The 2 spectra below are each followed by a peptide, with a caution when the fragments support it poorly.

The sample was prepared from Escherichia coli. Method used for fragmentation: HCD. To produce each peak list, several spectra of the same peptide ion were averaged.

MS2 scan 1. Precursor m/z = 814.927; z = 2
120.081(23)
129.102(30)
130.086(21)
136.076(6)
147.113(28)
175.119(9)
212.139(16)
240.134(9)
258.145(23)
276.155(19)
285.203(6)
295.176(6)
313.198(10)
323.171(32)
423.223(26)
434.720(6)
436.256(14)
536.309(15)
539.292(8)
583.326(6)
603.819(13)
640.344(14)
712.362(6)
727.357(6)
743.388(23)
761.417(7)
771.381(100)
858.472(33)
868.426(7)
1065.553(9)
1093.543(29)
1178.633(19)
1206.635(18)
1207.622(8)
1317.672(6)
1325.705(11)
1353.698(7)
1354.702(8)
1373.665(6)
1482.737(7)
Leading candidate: [+57.0215]-RVPETMPPQLFEK
Conf.: 75%
Other contenders: RVPE[+57.0215]TMPPQLFEK, probability 20%
The fragments leave the site open.
Taxon: Escherichia coli
Fragment annotation (best match): 147.113 is y1; 276.155 is y2; 423.223 is y3; 536.309 is y4; 761.417 is y6; 858.472 is y7; 313.198 is b2; 539.292 is b4; 640.344 is b5; 771.381 is b6; 868.426 is b7; 434.720 is b7++; 1093.543 is b9; 1206.635 is b10; 603.819 is b10++; 1353.698 is b11; 1482.737 is b12; 129.102 is y1-H2O; 130.086 is y1-NH3; 258.145 is y2-H2O; 285.203 is a2; 743.388 is a6; 1065.553 is a9; 1178.633 is a10; 1325.705 is a11; 323.171 is internal-PPQ; 436.256 is internal-PPQL; 583.326 is internal-PPQLF; 712.362 is internal-PPQLFE; 120.081 is imm. F; 1207.622 is b10 M+1; 1354.702 is b11 M+1

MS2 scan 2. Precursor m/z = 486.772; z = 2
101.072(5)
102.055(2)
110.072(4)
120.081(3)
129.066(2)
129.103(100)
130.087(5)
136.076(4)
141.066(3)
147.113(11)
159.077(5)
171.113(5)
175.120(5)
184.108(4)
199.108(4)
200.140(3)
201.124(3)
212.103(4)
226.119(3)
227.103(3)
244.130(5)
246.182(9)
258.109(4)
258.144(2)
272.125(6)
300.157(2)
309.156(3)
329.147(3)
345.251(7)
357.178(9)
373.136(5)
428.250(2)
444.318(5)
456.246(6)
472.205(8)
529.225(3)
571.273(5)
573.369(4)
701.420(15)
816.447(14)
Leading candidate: [+57.0215]-VDGAEVVVK
Conf.: 99%
Other contenders: none found
Formula: C42H73N11O15; Calculated monoisotopic mass: 971.5288 Da; Explained intensity: 72%; Taxon: Escherichia coli; Order taken from the database: A4-E5
Fragment annotation: 147.113 is y1; 246.182 is y2; 345.251 is y3; 444.318 is y4; 701.420 is y7; 816.447 is y8; 272.125 is b2; 329.147 is b3; 529.225 is b5; 130.087 is y1-NH3; 129.103 is a1; 244.130 is a2; 101.072 is internal-GA-CO; 129.066 is internal-GA; 258.109 is internal-GAE; 300.157 is internal-AEV; 357.178 is internal-GAEV; 373.136 is internal-DGAE; 102.055 is imm. E